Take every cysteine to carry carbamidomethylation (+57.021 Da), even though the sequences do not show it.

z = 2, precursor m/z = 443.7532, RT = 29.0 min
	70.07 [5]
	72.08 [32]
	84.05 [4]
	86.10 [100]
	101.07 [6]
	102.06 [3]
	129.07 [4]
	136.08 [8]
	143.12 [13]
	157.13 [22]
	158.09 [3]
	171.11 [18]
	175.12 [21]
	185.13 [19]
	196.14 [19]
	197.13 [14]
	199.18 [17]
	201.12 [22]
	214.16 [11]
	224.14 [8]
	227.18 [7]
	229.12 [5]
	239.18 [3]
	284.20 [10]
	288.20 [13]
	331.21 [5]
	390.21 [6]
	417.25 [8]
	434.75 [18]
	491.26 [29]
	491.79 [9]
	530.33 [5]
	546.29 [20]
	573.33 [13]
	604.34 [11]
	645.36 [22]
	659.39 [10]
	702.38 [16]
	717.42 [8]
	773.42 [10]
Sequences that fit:
- IAEELGVR (0.90)
- QIVEELR (0.05)
PTMs: none; Error: -0.2 ppm; Explained intensity: 46%; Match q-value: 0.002; Protein's organism: Frankia alni; Stretches of unproven order: E4-L5, G6-V7
Annotation, taking the likeliest candidate:
m/z 72.08: immonium V
m/z 84.05: immonium E-H2O
m/z 86.10: immonium L/I
m/z 102.06: immonium E
m/z 157.13: a2
m/z 158.09: y1-NH3
m/z 175.12: y1
m/z 185.13: b2
m/z 331.21: y3
m/z 434.75: precursor-H2O 2+
m/z 573.33: y5
m/z 702.38: y6
m/z 773.42: y7
Another precursor seems to contribute: VALITGGTR/2 at m/z 444.27, with b2 171.11, b3 284.20, y4 390.21, y5 491.26, y6 604.34, y7 717.42

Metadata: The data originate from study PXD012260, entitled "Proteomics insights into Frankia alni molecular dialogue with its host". Organism: Frankia alni ACN14a. Experimental condition: strain: ACN14a. For digestion, trypsin was used. Acquisition instrument: Q Exactive.